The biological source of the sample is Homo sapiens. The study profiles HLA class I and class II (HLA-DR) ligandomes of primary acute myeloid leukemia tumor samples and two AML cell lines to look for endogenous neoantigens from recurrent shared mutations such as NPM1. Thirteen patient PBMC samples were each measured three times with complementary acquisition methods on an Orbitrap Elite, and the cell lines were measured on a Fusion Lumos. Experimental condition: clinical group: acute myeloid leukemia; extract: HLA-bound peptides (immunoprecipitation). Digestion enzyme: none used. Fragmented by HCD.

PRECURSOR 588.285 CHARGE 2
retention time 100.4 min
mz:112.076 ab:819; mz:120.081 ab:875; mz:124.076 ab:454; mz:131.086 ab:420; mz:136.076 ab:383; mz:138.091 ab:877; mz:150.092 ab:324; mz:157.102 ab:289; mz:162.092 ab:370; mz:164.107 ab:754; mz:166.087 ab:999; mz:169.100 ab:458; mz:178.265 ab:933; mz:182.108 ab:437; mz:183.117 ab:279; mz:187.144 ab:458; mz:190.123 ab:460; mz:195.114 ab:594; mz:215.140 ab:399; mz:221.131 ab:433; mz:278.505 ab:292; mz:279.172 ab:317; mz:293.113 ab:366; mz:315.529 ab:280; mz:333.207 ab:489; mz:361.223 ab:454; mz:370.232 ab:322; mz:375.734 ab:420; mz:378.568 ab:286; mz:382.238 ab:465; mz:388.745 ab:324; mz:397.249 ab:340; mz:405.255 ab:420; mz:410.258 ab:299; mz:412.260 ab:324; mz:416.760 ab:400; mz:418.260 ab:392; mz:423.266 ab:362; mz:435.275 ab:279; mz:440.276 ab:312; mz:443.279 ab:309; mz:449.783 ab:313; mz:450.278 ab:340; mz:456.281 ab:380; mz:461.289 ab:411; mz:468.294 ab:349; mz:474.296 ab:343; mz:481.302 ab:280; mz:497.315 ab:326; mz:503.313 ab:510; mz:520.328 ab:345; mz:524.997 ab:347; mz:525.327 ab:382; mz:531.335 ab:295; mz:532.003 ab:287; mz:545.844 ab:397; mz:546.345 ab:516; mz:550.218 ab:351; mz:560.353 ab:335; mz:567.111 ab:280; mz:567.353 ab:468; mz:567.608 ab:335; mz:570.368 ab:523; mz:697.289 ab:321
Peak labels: 166.087 y1, 279.172 y2, 293.113 b2, 550.218 b4, 697.289 b5, 120.081 imm(F), 136.076 imm(Y)
Candidate: YEEQFVTLF
ID confidence: 0.90
Modifications: none
Chemical formula: C57H78N10O17
Calculated monoisotopic mass: 1174.5546 Da
Share of listed intensity explained: 13%
Backbone bonds with an ion: 5 of 8
Observed mass: 1174.555 Da
Order taken from the database: Y1-E2, E3-Q4, V6-T7